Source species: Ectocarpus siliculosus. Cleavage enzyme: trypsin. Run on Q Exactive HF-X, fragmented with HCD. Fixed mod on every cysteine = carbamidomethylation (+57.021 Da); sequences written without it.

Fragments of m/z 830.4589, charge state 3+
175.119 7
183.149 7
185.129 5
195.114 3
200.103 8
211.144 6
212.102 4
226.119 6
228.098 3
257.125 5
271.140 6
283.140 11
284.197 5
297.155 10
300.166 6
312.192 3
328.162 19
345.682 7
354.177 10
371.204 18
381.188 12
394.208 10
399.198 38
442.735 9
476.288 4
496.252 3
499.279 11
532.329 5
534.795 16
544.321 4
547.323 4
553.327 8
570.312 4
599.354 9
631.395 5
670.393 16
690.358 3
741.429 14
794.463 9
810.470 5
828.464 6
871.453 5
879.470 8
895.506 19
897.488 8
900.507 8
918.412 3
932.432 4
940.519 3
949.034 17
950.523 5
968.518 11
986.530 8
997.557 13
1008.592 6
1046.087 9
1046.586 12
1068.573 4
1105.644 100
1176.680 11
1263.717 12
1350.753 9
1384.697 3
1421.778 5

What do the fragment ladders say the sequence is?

Precursor m/z 830.4589, charge 3+, neutral mass 2488.355 Da.

y ladder (C-terminus first), start = water + proton (19.018):
y1 175.119: +156.101 = R
y? 532.329: +357.210 = an unresolved gap
y? 631.395: +99.066 = V
y? 794.463: +163.068 = Y
y? 895.506: +101.043 = T
y? 1008.592: +113.086 = L/I
y? 1105.644: +97.052 = P
y? 1176.680: +71.036 = A
y? 1263.717: +87.037 = S
y? 1350.753: +87.036 = S
y? 1421.778: +71.025 = A
MH+ minus the last y ion: 1067.58 = an unresolved gap

We read the b series from the N-terminus, starting from a proton (1.007):
b? 200.103: +199.096 = possibly A + Q (order not shown)
b? 271.140: +71.037 = A
b? 328.162: +57.022 = G
b? 399.198: +71.036 = A
b? 496.252: +97.054 = P
b? 690.358: +194.106 = possibly P + P

The complement of y 1421.778 lies 378.23 from b 690.358: an unresolved gap

The steps fix {199.096}AGAP{194.106}{378.23}ASSAPLTYV{357.210}R, where a mass stands for residues that they leave open. Any L could be I.

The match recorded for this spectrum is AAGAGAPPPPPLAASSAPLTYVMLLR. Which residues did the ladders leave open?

The gap of 199.096 is AAG, calculated 199.096.
The gap of 194.106 is PP, calculated 194.106.
The gap of 378.23 is PPLA, calculated 378.227.
The gap of 357.210 is MLL, calculated 357.209.
Calculated mass 2488.351 Da; observed 2488.355 Da.

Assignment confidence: near certain
Annotated peaks: y(1)+ = 175.119, y(4)+ = 532.329, y(5)+ = 631.395, y(6)+ = 794.463, y(7)+ = 895.506, y(8)+ = 1008.592, y(9)+ = 1105.644, y(9)++ = 553.327, y(10)+ = 1176.680, y(11)+ = 1263.717, y(12)+ = 1350.753, y(13)+ = 1421.778, y(17)++ = 900.507, y(18)++ = 949.034, y(20)++ = 1046.087, b(3)+ = 200.103, b(4)+ = 271.140, b(5)+ = 328.162, b(6)+ = 399.198, b(7)+ = 496.252, b(9)+ = 690.358, y(9)-H2O++ = 544.321, y(18)-NH3++ = 940.519, b(6)-H2O+ = 381.188, a(5)+ = 300.166, a(6)+ = 371.204, PL-CO internal = 183.149, LA internal = 185.129, PP internal = 195.114, PL internal = 211.144, GAP internal = 226.119, AGAG internal = 257.125, AGAP internal = 297.155, PLT internal = 312.192, PPPLA internal = 476.288, PPPLAA internal = 547.323, PPPPPL internal = 599.354, y(20)++ M+1 = 1046.586